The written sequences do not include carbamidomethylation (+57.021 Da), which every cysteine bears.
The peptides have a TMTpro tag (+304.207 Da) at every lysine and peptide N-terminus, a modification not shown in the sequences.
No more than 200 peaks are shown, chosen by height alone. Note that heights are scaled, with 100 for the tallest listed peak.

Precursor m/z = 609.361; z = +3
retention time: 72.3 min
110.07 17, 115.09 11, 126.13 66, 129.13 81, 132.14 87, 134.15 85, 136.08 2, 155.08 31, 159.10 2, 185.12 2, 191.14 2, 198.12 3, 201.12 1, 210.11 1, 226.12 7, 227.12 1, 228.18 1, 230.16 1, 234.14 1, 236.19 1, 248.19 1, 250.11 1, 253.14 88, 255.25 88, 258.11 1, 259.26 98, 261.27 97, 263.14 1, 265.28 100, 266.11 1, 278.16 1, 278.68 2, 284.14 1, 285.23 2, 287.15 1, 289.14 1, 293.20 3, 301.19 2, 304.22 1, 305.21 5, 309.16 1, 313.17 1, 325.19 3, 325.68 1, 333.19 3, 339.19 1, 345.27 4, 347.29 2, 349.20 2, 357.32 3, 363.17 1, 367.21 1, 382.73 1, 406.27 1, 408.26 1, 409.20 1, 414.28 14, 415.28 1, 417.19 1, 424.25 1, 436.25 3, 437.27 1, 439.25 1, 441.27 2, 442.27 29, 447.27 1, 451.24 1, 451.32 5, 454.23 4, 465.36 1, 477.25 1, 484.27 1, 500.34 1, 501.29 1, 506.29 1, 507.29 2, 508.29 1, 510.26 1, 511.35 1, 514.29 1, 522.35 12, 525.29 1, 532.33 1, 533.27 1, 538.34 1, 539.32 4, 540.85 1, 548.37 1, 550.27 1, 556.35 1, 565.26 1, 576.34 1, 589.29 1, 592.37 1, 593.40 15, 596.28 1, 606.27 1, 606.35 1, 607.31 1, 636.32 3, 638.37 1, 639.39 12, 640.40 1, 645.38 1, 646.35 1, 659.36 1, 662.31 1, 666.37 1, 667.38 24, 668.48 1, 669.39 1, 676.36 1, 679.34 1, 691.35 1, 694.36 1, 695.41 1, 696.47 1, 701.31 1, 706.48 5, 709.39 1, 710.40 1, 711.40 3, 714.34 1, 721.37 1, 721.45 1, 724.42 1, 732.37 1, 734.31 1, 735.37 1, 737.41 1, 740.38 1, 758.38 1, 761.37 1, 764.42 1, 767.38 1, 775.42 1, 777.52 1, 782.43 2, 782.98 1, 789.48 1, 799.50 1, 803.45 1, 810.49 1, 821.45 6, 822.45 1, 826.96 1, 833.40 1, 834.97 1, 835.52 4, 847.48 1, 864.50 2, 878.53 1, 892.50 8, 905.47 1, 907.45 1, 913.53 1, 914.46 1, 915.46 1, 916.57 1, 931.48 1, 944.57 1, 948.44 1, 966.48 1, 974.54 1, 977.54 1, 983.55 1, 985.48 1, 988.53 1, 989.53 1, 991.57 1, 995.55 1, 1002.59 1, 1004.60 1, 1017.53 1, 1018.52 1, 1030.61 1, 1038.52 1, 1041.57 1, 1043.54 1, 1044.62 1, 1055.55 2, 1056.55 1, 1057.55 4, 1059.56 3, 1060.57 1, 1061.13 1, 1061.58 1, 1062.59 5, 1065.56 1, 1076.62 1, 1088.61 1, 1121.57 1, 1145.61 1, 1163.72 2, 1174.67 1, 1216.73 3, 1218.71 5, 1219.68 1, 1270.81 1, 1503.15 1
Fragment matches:
- y(1) +K, 451.32
- y(2) +A, 522.35
- y(3) +A, 593.40
- y(4) +L, 706.48
- y(5) +E, 835.52
- b(1) +H, 442.27
- b(2) +P, 539.32
- b(3) +Q, 667.38
- b(4)++ +P, 382.73
- b(5) +G, 821.45
- b(6) +A, 892.50
- b(7) +V, 991.57
- y(6)-H2O, 916.57
- y(8)-H2O, 1044.62
- b(3)-H2O++, 325.19
- b(5)-H2O, 803.45
- b(7)-NH3, 974.54
- a(1), 414.28
- a(3), 639.39
- a(6), 864.50
- int. PGA, 226.12
- int. PGAVE, 454.23
- immonium H, 110.07
- tag ion, 305.21
- reporter ion, 126.13
- reporter ion, 129.13
- reporter ion, 132.14
- reporter ion, 134.15
- int. PGA M+1, 227.12
- a(1) M+1, 415.28
- a(3) M+1, 640.40
- b(5) M+1, 822.45
Peptide: HPQPGAVELAAK
How sure: 99%
Not ruled out: n/a
Molecular formula: C70[13C]14H138N18[15N]4O22
Calculated monoisotopic mass: 1825.0707 Da

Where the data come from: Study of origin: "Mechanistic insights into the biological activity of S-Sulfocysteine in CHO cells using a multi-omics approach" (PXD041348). The sample is from Cricetulus griseus. Conditions of this sample: run type: fraction series; strain: CHO-K1 GS; material: cells; extract: tryptic peptides, high pH reversed-phase fraction; fraction: fraction 3. Enzymatic digestion was performed using trypsin. MS/MS acquired on timsTOF Pro.